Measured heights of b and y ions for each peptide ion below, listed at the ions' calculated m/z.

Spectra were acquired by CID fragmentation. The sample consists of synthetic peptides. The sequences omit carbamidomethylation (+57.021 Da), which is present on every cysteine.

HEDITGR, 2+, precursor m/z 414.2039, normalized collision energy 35
1. 175.119 Th, 4 y_1
2. 232.140 Th, 3 y_2
3. 267.109 Th, 41 b_2
4. 281.153 Th, 1 y_5^2
5. 327.148 Th, 1 b_6^2
6. 333.188 Th, 9 y_3
7. 382.136 Th, 17 b_3
8. 446.272 Th, 28 y_4
9. 495.220 Th, 5 b_4
10. 561.299 Th, 100 y_5
11. 596.267 Th, 2 b_5
12. 653.289 Th, 3 b_6
13. 690.342 Th, 67 y_6

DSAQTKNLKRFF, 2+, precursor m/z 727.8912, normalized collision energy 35
1. 274.103 Th, 1 b_3
2. 313.155 Th, 3 y_2
3. 316.156 Th, 1 b_6^2
4. 373.177 Th, 1 b_7^2
5. 402.162 Th, 1 b_4
6. 469.256 Th, 9 y_3
7. 476.790 Th, 2 y_7^2
8. 503.210 Th, 2 b_5
9. 527.314 Th, 6 y_8^2
10. 571.817 Th, 10 b_10^2
11. 591.343 Th, 3 y_9^2
12. 597.351 Th, 6 y_4
13. 626.862 Th, 9 y_10^2
14. 631.305 Th, 8 b_6
15. 645.352 Th, 41 b_11^2
16. 670.378 Th, 100 y_11^2
17. 710.435 Th, 82 y_5
18. 745.348 Th, 3 b_7
19. 824.478 Th, 9 y_6
20. 858.432 Th, 4 b_8
21. 952.573 Th, 10 y_7
22. 986.527 Th, 2 b_9
23. 1053.620 Th, 5 y_8
24. 1142.628 Th, 8 b_10
25. 1181.679 Th, 1 y_9
26. 1252.716 Th, 1 y_10

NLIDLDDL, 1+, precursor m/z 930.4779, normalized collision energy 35
1. 341.218 Th, 35 b_3
2. 362.156 Th, 7 y_3
3. 456.245 Th, 47 b_4
4. 475.240 Th, 7 y_4
5. 569.329 Th, 50 b_5
6. 590.267 Th, 30 y_5
7. 684.356 Th, 58 b_6
8. 703.351 Th, 33 y_6
9. 799.383 Th, 100 b_7
10. 816.435 Th, 5 y_7

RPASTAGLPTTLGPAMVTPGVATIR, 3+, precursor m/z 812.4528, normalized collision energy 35
1. 230.648 Th, 1 y_4^2
2. 254.161 Th, 1 b_2
3. 257.143 Th, 1 b_5^2
4. 280.182 Th, 1 y_5^2
5. 288.203 Th, 1 y_2
6. 292.661 Th, 1 b_6^2
7. 321.172 Th, 1 b_7^2
8. 325.198 Th, 1 b_3
9. 357.219 Th, 4 y_7^2
10. 377.714 Th, 1 b_8^2
11. 389.251 Th, 3 y_3
12. 407.743 Th, 3 y_8^2
13. 412.230 Th, 1 b_4
14. 426.240 Th, 1 b_9^2
15. 457.277 Th, 1 y_9^2
16. 460.288 Th, 10 y_4
17. 476.764 Th, 1 b_10^2
18. 513.278 Th, 1 b_5
19. 522.797 Th, 1 y_10^2
20. 527.288 Th, 5 b_11^2
21. 558.316 Th, 1 y_11^2
22. 559.356 Th, 3 y_5
23. 583.830 Th, 8 b_12^2
24. 584.315 Th, 9 b_6
25. 606.842 Th, 42 y_12^2
26. 616.378 Th, 6 y_6
27. 635.353 Th, 28 y_13^2
28. 641.337 Th, 1 b_7
29. 660.867 Th, 2 b_14^2
30. 691.895 Th, 6 y_14^2
31. 696.386 Th, 27 b_15^2
32. 713.430 Th, 100 y_7
33. 742.419 Th, 4 y_15^2
34. 754.421 Th, 31 b_8
35. 761.906 Th, 46 b_16^2
36. 814.478 Th, 4 y_8
37. 851.473 Th, 1 b_9
38. 898.011 Th, 1 y_18^2
39. 910.490 Th, 4 b_19^2
40. 913.547 Th, 62 y_9
41. 926.522 Th, 1 y_19^2
42. 939.001 Th, 4 b_20^2
43. 952.521 Th, 4 b_10
44. 962.040 Th, 1 y_20^2
45. 1012.564 Th, 1 y_21^2
46. 1024.054 Th, 4 b_22^2
47. 1044.587 Th, 24 y_10
48. 1053.569 Th, 6 b_11
49. 1056.080 Th, 1 y_22^2
50. 1091.599 Th, 1 y_23^2
51. 1115.624 Th, 3 y_11
52. 1140.125 Th, 1 y_24^2
53. 1166.653 Th, 24 b_12
54. 1212.677 Th, 27 y_12
55. 1223.674 Th, 41 b_13
56. 1269.698 Th, 22 y_13
57. 1320.727 Th, 1 b_14
58. 1382.782 Th, 1 y_14
59. 1391.764 Th, 1 b_15
60. 1483.830 Th, 1 y_15
61. 1522.805 Th, 1 b_16
62. 1584.878 Th, 1 y_16
63. 1621.873 Th, 1 b_17
64. 1722.921 Th, 1 b_18
65. 1876.995 Th, 1 b_20

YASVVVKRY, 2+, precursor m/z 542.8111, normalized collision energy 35
1. 182.081 Th, 5 y_1
2. 235.108 Th, 19 b_2
3. 283.176 Th, 1 y_4^2
4. 322.140 Th, 13 b_3
5. 332.711 Th, 11 y_5^2
6. 338.182 Th, 16 y_2
7. 374.224 Th, 1 b_7^2
8. 382.245 Th, 13 y_6^2
9. 421.208 Th, 8 b_4
10. 425.761 Th, 100 y_7^2
11. 452.274 Th, 45 b_8^2
12. 461.279 Th, 85 y_8^2
13. 466.277 Th, 26 y_3
14. 520.277 Th, 14 b_5
15. 565.346 Th, 60 y_4
16. 619.345 Th, 3 b_6
17. 664.414 Th, 85 y_5
18. 747.440 Th, 1 b_7
19. 763.482 Th, 15 y_6
20. 850.515 Th, 45 y_7
21. 903.541 Th, 3 b_8
22. 921.552 Th, 4 y_8

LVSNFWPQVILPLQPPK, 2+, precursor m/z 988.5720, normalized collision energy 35
1. 300.192 Th, 1 b_3
2. 341.218 Th, 15 y_3
3. 414.235 Th, 1 b_4
4. 453.295 Th, 1 y_8^2
5. 469.277 Th, 2 y_4
6. 502.829 Th, 1 y_9^2
7. 561.303 Th, 6 b_5
8. 582.361 Th, 1 y_5
9. 615.384 Th, 4 y_11^2
10. 679.414 Th, 36 y_6
11. 708.424 Th, 5 y_12^2
12. 747.382 Th, 24 b_6
13. 781.958 Th, 1 y_13^2
14. 792.498 Th, 20 y_7
15. 838.980 Th, 3 y_14^2
16. 844.435 Th, 3 b_7
17. 882.496 Th, 8 y_15^2
18. 905.582 Th, 15 y_8
19. 932.030 Th, 1 y_16^2
20. 972.494 Th, 3 b_8
21. 1004.650 Th, 3 y_9
22. 1071.562 Th, 5 b_9
23. 1132.709 Th, 7 y_10
24. 1184.646 Th, 9 b_10
25. 1229.762 Th, 100 y_11
26. 1297.730 Th, 15 b_11
27. 1394.783 Th, 1 b_12
28. 1415.841 Th, 14 y_12
29. 1507.867 Th, 2 b_13
30. 1562.909 Th, 2 y_13
31. 1635.926 Th, 11 b_14
32. 1676.952 Th, 1 y_14
33. 1732.979 Th, 1 b_15
34. 1763.984 Th, 1 y_15
35. 1830.031 Th, 1 b_16

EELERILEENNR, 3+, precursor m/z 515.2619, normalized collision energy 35
1. 175.119 Th, 1 y_1
2. 259.092 Th, 6 b_2
3. 266.627 Th, 5 y_4^2
4. 289.162 Th, 6 y_2
5. 329.164 Th, 1 b_5^2
6. 331.149 Th, 20 y_5^2
7. 372.177 Th, 4 b_3
8. 387.691 Th, 21 y_6^2
9. 403.205 Th, 16 y_3
10. 442.248 Th, 10 b_7^2
11. 444.233 Th, 6 y_7^2
12. 501.219 Th, 2 b_4
13. 506.769 Th, 18 b_8^2
14. 522.283 Th, 45 y_8^2
15. 532.247 Th, 36 y_4
16. 571.290 Th, 3 b_9^2
17. 586.805 Th, 28 y_9^2
18. 628.312 Th, 3 b_10^2
19. 643.347 Th, 33 y_10^2
20. 657.320 Th, 3 b_5
21. 661.290 Th, 100 y_5
22. 685.333 Th, 2 b_11^2
23. 707.868 Th, 20 y_11^2
24. 770.404 Th, 2 b_6
25. 774.374 Th, 16 y_6
26. 883.488 Th, 2 b_7
27. 887.458 Th, 1 y_7
28. 1012.531 Th, 1 b_8

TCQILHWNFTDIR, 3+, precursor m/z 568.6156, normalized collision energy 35
1. 175.119 Th, 3 y_1
2. 202.119 Th, 1 y_3^2
3. 252.642 Th, 1 y_4^2
4. 262.086 Th, 13 b_2
5. 288.203 Th, 70 y_2
6. 326.177 Th, 1 y_5^2
7. 377.189 Th, 2 b_6^2
8. 383.198 Th, 1 y_6^2
9. 390.144 Th, 4 b_3
10. 403.230 Th, 2 y_3
11. 470.229 Th, 2 b_7^2
12. 476.238 Th, 4 y_7^2
13. 503.228 Th, 7 b_4
14. 504.278 Th, 12 y_4
15. 527.250 Th, 10 b_8^2
16. 544.767 Th, 14 y_8^2
17. 601.309 Th, 24 y_9^2
18. 616.312 Th, 5 b_5
19. 651.308 Th, 11 b_10^2
20. 651.346 Th, 11 y_5
21. 657.851 Th, 23 y_10^2
22. 708.822 Th, 44 b_11^2
23. 721.881 Th, 100 y_11^2
24. 753.371 Th, 6 b_6
25. 765.364 Th, 7 b_12^2
26. 765.389 Th, 7 y_6
27. 801.896 Th, 10 y_12^2
28. 939.451 Th, 2 b_7
29. 951.468 Th, 5 y_7
30. 1053.493 Th, 5 b_8
31. 1088.527 Th, 1 y_8
32. 1200.562 Th, 1 b_9
33. 1201.611 Th, 1 y_9
34. 1301.609 Th, 1 b_10
35. 1314.695 Th, 1 y_10

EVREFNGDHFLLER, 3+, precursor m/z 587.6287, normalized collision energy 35
1. 175.119 Th, 7 y_1
2. 193.113 Th, 1 b_3^2
3. 209.126 Th, 1 y_3^2
4. 229.118 Th, 1 b_2
5. 265.668 Th, 1 y_4^2
6. 304.162 Th, 7 y_2
7. 331.169 Th, 1 b_5^2
8. 339.203 Th, 1 y_5^2
9. 385.219 Th, 5 b_3
10. 388.190 Th, 1 b_6^2
11. 407.732 Th, 63 y_6^2
12. 417.246 Th, 29 y_3
13. 493.756 Th, 10 y_8^2
14. 514.262 Th, 7 b_4
15. 530.330 Th, 92 y_4
16. 542.744 Th, 74 b_9^2
17. 550.778 Th, 6 y_9^2
18. 616.278 Th, 41 b_10^2
19. 624.312 Th, 9 y_10^2
20. 661.330 Th, 4 b_5
21. 672.820 Th, 26 b_11^2
22. 677.398 Th, 100 y_5
23. 688.833 Th, 4 y_11^2
24. 729.362 Th, 9 b_12^2
25. 766.884 Th, 3 y_12^2
26. 775.373 Th, 6 b_6
27. 793.884 Th, 33 b_13^2
28. 814.457 Th, 12 y_6
29. 816.418 Th, 3 y_13^2
30. 832.395 Th, 5 b_7
31. 929.484 Th, 11 y_7
32. 947.422 Th, 50 b_8
33. 986.505 Th, 3 y_8
34. 1084.481 Th, 2 b_9
35. 1100.548 Th, 1 y_9
36. 1247.617 Th, 1 y_10

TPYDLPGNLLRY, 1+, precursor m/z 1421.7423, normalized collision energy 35
1. 451.266 Th, 1 y_3
2. 564.350 Th, 1 y_4
3. 590.282 Th, 1 b_5
4. 678.393 Th, 1 y_5
5. 735.415 Th, 2 y_6
6. 832.468 Th, 6 y_7
7. 858.399 Th, 1 b_8
8. 945.552 Th, 100 y_8
9. 971.483 Th, 1 b_9
10. 1060.579 Th, 4 y_9
11. 1084.567 Th, 1 b_10
12. 1223.642 Th, 5 y_10
13. 1240.668 Th, 4 b_11
14. 1320.695 Th, 1 y_11

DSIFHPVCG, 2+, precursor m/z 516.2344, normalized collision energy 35
1. 203.066 Th, 7 b_2
2. 236.070 Th, 26 y_2
3. 285.129 Th, 1 y_5^2
4. 300.642 Th, 2 b_5^2
5. 316.150 Th, 11 b_3
6. 335.138 Th, 1 y_3
7. 349.169 Th, 1 b_6^2
8. 398.703 Th, 4 b_7^2
9. 415.205 Th, 19 y_7^2
10. 432.191 Th, 21 y_4
11. 458.721 Th, 9 y_8^2
12. 463.219 Th, 13 b_4
13. 478.718 Th, 100 b_8^2
14. 569.250 Th, 24 y_5
15. 600.278 Th, 19 b_5
16. 697.330 Th, 1 b_6
17. 716.318 Th, 71 y_6
18. 796.399 Th, 44 b_7
19. 829.403 Th, 23 y_7
20. 916.435 Th, 1 y_8
21. 956.429 Th, 1 b_8

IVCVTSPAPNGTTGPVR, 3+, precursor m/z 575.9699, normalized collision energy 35
1. 175.119 Th, 14 y_1
2. 186.124 Th, 3 y_3^2
3. 213.160 Th, 18 b_2
4. 265.158 Th, 1 y_5^2
5. 274.187 Th, 7 y_2
6. 344.193 Th, 11 y_7^2
7. 371.240 Th, 9 y_3
8. 373.190 Th, 33 b_3
9. 401.214 Th, 13 y_8^2
10. 428.262 Th, 27 y_4
11. 449.741 Th, 100 y_9^2
12. 472.259 Th, 30 b_4
13. 485.259 Th, 10 y_10^2
14. 529.309 Th, 29 y_5
15. 533.786 Th, 38 y_11^2
16. 573.307 Th, 1 b_5
17. 627.826 Th, 9 y_13^2
18. 630.357 Th, 9 y_6
19. 660.339 Th, 32 b_6
20. 677.360 Th, 13 y_14^2
21. 687.378 Th, 7 y_7
22. 757.375 Th, 62 y_15^2
23. 757.391 Th, 62 b_7
24. 801.421 Th, 17 y_8
25. 806.909 Th, 27 y_16^2
26. 828.428 Th, 55 b_8
27. 898.474 Th, 15 y_9
28. 969.511 Th, 3 y_10
29. 1039.524 Th, 2 b_10
30. 1096.546 Th, 1 b_11
31. 1153.596 Th, 1 y_12
32. 1197.593 Th, 1 b_12
33. 1254.644 Th, 2 y_13
34. 1353.712 Th, 1 y_14

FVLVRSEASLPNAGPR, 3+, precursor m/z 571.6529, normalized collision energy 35
1. 175.119 Th, 1 y_1
2. 200.619 Th, 1 y_4^2
3. 247.144 Th, 8 b_2
4. 272.172 Th, 1 y_2
5. 306.167 Th, 32 y_6^2
6. 308.202 Th, 1 b_5^2
7. 329.193 Th, 4 y_3
8. 351.719 Th, 1 b_6^2
9. 360.228 Th, 2 b_3
10. 362.709 Th, 4 y_7^2
11. 400.230 Th, 4 y_4
12. 406.225 Th, 2 y_8^2
13. 416.240 Th, 2 b_7^2
14. 441.743 Th, 2 y_9^2
15. 451.758 Th, 5 b_8^2
16. 459.297 Th, 1 b_4
17. 495.274 Th, 11 b_9^2
18. 514.273 Th, 5 y_5
19. 549.781 Th, 3 y_11^2
20. 551.816 Th, 69 b_10^2
21. 600.343 Th, 1 b_11^2
22. 611.326 Th, 100 y_6
23. 615.398 Th, 2 b_5
24. 627.831 Th, 2 y_12^2
25. 657.364 Th, 1 b_12^2
26. 677.365 Th, 11 y_13^2
27. 692.883 Th, 5 b_13^2
28. 702.430 Th, 1 b_6
29. 721.394 Th, 2 b_14^2
30. 724.410 Th, 6 y_7
31. 733.907 Th, 91 y_14^2
32. 769.920 Th, 1 b_15^2
33. 783.442 Th, 3 y_15^2
34. 811.442 Th, 4 y_8
35. 831.472 Th, 2 b_7
36. 882.479 Th, 2 y_9
37. 902.509 Th, 3 b_8
38. 989.541 Th, 7 b_9
39. 1011.522 Th, 1 y_10
40. 1098.554 Th, 1 y_11
41. 1102.625 Th, 12 b_10

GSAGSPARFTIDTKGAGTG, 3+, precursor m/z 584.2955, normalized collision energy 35
1. 177.087 Th, 1 y_2
2. 216.098 Th, 1 b_3
3. 234.108 Th, 1 y_3
4. 273.119 Th, 2 b_4
5. 296.158 Th, 1 y_7^2
6. 305.146 Th, 1 y_4
7. 360.151 Th, 8 b_5
8. 362.167 Th, 2 y_5
9. 410.214 Th, 6 y_9^2
10. 416.209 Th, 2 b_9^2
11. 460.738 Th, 2 y_10^2
12. 466.733 Th, 16 b_10^2
13. 490.262 Th, 5 y_6
14. 523.275 Th, 19 b_11^2
15. 528.241 Th, 2 b_7
16. 534.272 Th, 3 y_11^2
17. 591.310 Th, 6 y_7
18. 612.323 Th, 1 y_12^2
19. 631.312 Th, 4 b_13^2
20. 647.841 Th, 3 y_13^2
21. 684.342 Th, 1 b_8
22. 695.360 Th, 6 b_14^2
23. 696.367 Th, 100 y_14^2
24. 706.337 Th, 34 y_8
25. 723.870 Th, 1 b_15^2
26. 739.884 Th, 23 y_15^2
27. 759.389 Th, 26 b_16^2
28. 768.394 Th, 45 y_16^2
29. 787.900 Th, 6 b_17^2
30. 803.913 Th, 24 y_17^2
31. 819.421 Th, 10 y_9
32. 831.411 Th, 2 b_9
33. 838.424 Th, 4 b_18^2
34. 847.429 Th, 1 y_18^2
35. 920.468 Th, 1 y_10
36. 932.458 Th, 3 b_10
37. 1045.542 Th, 1 b_11
38. 1067.537 Th, 1 y_11
39. 1160.569 Th, 1 b_12
40. 1294.675 Th, 1 y_13